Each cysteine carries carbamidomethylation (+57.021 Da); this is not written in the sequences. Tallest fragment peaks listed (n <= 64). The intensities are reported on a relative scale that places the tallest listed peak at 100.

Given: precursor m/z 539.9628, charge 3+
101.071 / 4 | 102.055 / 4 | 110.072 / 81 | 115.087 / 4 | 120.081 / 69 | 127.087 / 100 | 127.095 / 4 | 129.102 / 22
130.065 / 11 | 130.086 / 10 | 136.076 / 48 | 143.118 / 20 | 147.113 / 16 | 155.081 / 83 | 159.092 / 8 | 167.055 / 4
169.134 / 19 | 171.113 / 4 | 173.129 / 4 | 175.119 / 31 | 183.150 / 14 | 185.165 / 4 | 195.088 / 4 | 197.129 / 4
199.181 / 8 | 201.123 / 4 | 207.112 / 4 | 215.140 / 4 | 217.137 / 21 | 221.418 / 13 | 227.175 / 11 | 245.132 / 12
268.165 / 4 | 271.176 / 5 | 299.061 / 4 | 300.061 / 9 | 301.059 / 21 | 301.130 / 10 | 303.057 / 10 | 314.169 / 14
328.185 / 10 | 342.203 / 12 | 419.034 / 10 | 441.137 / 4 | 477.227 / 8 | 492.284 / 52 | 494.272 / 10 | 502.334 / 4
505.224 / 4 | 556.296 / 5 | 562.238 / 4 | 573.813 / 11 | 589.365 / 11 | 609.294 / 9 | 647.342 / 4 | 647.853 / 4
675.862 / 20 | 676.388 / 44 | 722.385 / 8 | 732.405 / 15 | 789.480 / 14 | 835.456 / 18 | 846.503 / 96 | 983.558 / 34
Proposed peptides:
- GPLGFYHGLSSTLLR, 0.99
Molecular formula: C75H116N20O20; Calculated monoisotopic mass: 1616.8675 Da; Matched intensity: 67%; Cleavages seen: 10 of 14; Protein match: Mitochondrial ornithine transporter 1 (SLC25A15, Q9Y619); Residues: 165-179
Peaks accounted for: 110.072 is imm H; 120.081 is imm F; 127.087 is a2; 136.076 is imm Y; 143.118 is int LG-CO; 155.081 is b2; 171.113 is int LG; 173.129 is int LS-CO; 175.119 is y1; 195.088 is int HG; 197.129 is int TL-H2O; 199.181 is int LL-CO; 201.123 is int LS; 215.140 is int TL; 227.175 is int LL; 268.165 is b3; 271.176 is y2-NH3; 301.130 is int YH; 492.284 is y9^2; 502.334 is y4; 573.813 is y10^2; 589.365 is y5; 609.294 is b12^2; 675.862 is y12^2; 722.385 is b14^2; 732.405 is y13^2; 789.480 is y7; 846.503 is y8; 983.558 is y9

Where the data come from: Taxonomy: Homo sapiens. Sample details: material: liver tissue; method: LC-MS/MS, Q Exactive HF. Spectra were acquired by HCD fragmentation.